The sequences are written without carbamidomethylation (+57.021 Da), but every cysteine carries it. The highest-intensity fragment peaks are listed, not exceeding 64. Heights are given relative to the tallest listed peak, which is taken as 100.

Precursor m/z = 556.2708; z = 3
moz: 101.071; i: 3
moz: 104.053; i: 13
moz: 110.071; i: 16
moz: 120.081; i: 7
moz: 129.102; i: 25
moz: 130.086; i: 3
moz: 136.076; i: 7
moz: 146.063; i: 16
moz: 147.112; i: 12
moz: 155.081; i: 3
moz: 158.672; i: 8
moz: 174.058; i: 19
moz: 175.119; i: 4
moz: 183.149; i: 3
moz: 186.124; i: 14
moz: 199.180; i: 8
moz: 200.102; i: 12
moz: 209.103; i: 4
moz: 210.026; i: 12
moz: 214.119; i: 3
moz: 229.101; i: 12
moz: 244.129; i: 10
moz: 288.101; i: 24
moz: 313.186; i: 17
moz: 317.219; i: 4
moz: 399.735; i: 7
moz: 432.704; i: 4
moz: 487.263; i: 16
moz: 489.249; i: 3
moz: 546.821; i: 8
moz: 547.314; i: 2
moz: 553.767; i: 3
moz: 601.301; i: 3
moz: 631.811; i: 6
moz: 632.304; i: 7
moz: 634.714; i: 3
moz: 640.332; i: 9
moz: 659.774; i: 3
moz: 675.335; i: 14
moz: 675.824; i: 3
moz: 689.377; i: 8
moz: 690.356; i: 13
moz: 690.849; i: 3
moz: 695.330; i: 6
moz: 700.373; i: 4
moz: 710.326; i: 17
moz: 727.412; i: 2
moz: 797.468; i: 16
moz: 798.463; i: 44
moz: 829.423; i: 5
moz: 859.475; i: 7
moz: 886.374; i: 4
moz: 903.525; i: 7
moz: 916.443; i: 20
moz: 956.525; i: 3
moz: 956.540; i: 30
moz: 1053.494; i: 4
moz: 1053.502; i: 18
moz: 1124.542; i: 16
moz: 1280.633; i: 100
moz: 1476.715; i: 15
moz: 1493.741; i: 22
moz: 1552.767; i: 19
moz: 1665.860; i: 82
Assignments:
* 104.053 = Imm-M
* 110.071 = Imm-H
* 146.063 = a1+
* 174.058 = b1+
* 175.119 = y1+
* 186.124 = internal NV-CO
* 209.103 = internal AH
* 214.119 = internal NV
* 288.101 = b2+
* 487.263 = y4+
* 553.767 = y10-H2O++
* 601.301 = y5+
* 631.811 = y12-H2O++
* 632.304 = y12-NH3++
* 690.356 = y13++
* 700.373 = y6+
* 829.423 = y7+
* 916.443 = y8+
* 1053.502 = y9+
* 1124.542 = y10+
* 1280.633 = y12+
* 1476.715 = y14-NH3+
* 1493.741 = y14+
Call: [Acetyl]-MNVGVAHSEVNPNTR (prob. 0.99)
Elemental formula: C68H111N23O24S
Calculated mass: 1665.7893 Da
Bond coverage: 11 of 14
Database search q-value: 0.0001
Order not fixed by the main ion series: G4-V5, P12-T14

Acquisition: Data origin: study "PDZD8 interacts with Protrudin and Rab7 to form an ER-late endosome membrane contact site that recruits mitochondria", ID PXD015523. The analysed material came from Homo sapiens. The digesting enzyme was trypsin. The instrument used was Q Exactive Plus. Fragments with a clear isotope pattern were recalculated as singly charged ions.